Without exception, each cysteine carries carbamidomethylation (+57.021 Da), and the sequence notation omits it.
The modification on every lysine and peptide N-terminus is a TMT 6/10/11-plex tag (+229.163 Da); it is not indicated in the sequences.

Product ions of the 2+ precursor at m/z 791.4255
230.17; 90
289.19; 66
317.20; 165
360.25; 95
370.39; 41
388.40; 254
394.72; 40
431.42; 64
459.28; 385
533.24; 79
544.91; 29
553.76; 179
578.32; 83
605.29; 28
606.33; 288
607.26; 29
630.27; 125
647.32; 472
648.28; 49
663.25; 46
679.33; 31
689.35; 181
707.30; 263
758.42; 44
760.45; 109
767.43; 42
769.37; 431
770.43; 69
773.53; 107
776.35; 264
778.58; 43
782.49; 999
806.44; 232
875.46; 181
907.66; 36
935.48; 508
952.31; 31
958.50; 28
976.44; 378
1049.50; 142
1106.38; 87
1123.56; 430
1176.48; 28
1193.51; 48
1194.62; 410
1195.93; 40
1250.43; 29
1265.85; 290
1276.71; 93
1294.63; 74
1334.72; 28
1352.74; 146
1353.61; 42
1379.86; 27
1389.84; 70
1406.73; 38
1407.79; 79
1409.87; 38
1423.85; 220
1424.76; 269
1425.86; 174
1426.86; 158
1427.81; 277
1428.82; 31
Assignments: 289.19 -> a1 | 317.20 -> b1 | 360.25 -> a2 | 388.40 -> b2 or y7^2 | 459.28 -> b3 | 533.24 -> y5 | 578.32 -> a4 | 606.33 -> b4 | 607.26 -> b4 isotope | 630.27 -> y6-17 | 647.32 -> y6 | 648.28 -> y6 isotope | 679.33 -> a5 | 689.35 -> b5-18 | 707.30 -> b5 | 758.42 -> y7-18 | 776.35 -> y7 | 782.49 -> p-18^2 | 806.44 -> b6 | 875.46 -> y8 | 935.48 -> b7 | 958.50 -> y9-18 | 976.44 -> y9 | 1049.50 -> b8 | 1123.56 -> y10 | 1193.51 -> b10 | 1194.62 -> y11 | 1276.71 -> b11-18 | 1294.63 -> b11 | 1389.84 -> b12-18 | 1407.79 -> b12
ID: SAAFTVENGSTIR (prob. 99%)
Calculated mass: 1580.8361 Da
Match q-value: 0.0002
Protein match: Kynurenine/alpha-aminoadipate aminotransferase, mitochondrial (Aadat, Q9WVM8)
Species: Mus musculus
Precursor neutral mass: 1580.836 Da
Order not shown by the fragments: G9-S10

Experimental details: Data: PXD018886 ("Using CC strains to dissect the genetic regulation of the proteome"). This one is from Mus musculus. Recorded for this sample: material: liver; strain: Collaborative Cross inbred strains (mixed); mixed: 10 Collaborative Cross mice of both sexes plus pooled reference channel. Proteins were subjected to digestion with trypsin. The mass spectrometer used was Orbitrap Fusion Lumos, with CID as the fragmentation method. MS2 resolution: low (0.5 m/z tolerance).